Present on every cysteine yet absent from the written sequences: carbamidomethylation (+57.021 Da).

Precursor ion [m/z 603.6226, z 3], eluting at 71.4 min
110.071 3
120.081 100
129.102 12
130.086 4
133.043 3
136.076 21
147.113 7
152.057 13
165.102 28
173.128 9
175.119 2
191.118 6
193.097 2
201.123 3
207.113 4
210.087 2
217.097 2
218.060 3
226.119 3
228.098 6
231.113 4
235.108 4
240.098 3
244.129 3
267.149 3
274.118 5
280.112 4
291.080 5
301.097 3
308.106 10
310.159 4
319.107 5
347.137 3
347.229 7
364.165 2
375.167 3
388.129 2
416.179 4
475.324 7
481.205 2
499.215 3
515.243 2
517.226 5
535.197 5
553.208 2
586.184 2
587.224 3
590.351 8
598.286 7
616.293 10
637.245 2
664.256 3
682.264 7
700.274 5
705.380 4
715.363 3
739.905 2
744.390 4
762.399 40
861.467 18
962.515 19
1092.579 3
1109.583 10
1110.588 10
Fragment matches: imm F (120.081) | y1-H2O (129.102) | y1-NH3 (130.086) | imm C(cam) (133.043) | y1 (147.113) | internal TV-CO (173.128) | internal TV (201.123) | internal SF-CO (207.113) | internal SF-H2O (217.097) | internal CG (218.060) | internal SF (235.108) | internal DK (244.129) | a2 (280.112) | internal CGT-H2O (301.097) | b2 (308.106) | internal CGT (319.107) | y3 (347.229) | internal GDDK (416.179) | y4 (475.324) | b5-H2O (535.197) | b5 (553.208) | y5 (590.351) | b6-H2O (682.264) | b6 (700.274) | y6 (705.380) | y7-H2O (744.390) | y7 (762.399) | y8 (861.467) | y9 (962.515) | y10 (1109.583) | y10 13C (1110.588)
Peptide call: FCGTSFFTVGDDKTVK - high, 99%
Mods: only the fixed ones
Mass error: +0.5 ppm
Share of listed intensity explained: 66%
Protein: DDB1- and CUL4-associated factor 13 (Dcaf13, Q6PAC3)
Protein's organism: Mus musculus
Observed mass: 1807.846 Da

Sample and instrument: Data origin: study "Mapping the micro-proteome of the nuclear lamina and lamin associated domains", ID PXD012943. The analysed material came from Mus musculus. Digestion of the proteins employed trypsin. The measurements used LTQ Orbitrap as the mass spectrometer and HCD for fragmentation.